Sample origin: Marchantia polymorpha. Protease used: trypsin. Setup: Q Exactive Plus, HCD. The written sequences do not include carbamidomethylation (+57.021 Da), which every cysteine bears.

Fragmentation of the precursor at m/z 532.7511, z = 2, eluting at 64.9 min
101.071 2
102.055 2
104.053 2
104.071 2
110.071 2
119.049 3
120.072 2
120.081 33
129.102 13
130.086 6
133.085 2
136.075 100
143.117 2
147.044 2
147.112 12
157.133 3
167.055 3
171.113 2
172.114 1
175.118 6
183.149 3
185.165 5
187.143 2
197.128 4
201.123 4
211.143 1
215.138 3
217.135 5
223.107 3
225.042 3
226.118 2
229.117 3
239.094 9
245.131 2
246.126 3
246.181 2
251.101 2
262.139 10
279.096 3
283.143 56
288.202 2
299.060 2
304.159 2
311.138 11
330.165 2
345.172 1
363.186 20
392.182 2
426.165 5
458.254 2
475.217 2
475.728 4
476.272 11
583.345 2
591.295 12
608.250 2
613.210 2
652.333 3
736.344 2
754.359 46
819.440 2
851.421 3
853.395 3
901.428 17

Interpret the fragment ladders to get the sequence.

Precursor (2+) at m/z 532.7511: neutral mass 1063.488 Da.

With water plus a proton (19.018) as the starting point, the y ladder from the C-terminus reads:
y1 147.112: +128.094 = K
y2 262.139: +115.027 = D
y3 363.186: +101.047 = T
y4 476.272: +113.086 = L/I
y5 591.295: +115.023 = D
y6 754.359: +163.064 = Y
y7 901.428: +147.069 = F
Spacing between the final y ion and MH+: 163.07 = Y

The matched peptide reads YFYDITDK and has a calculated mass of 1063.486 Da. The mass differences alone cannot distinguish L from I.

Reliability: high
Matched peaks: 136.075 [immonium Y] | 283.143 [a2] | 754.359 [y6] | 120.081 [immonium F] | 363.186 [y3] | 901.428 [y7] | 129.102 [y1-18] | 147.112 [y1] | 591.295 [y5] | 476.272 [y4] | 311.138 [b2] | 262.139 [y2] | 130.086 [y1-17] | 426.165 [FYD internal] | 201.123 [DI-28 internal] | 197.128 [IT-18 internal] | 279.096 [YD internal] | 215.138 [IT internal] | 229.117 [DI internal] | 392.182 [YDI internal] | 736.344 [y6-18] | 251.101 [YD-28 internal] | 330.165 [DIT internal] | 187.143 [IT-28 internal] | 345.172 [y3-18]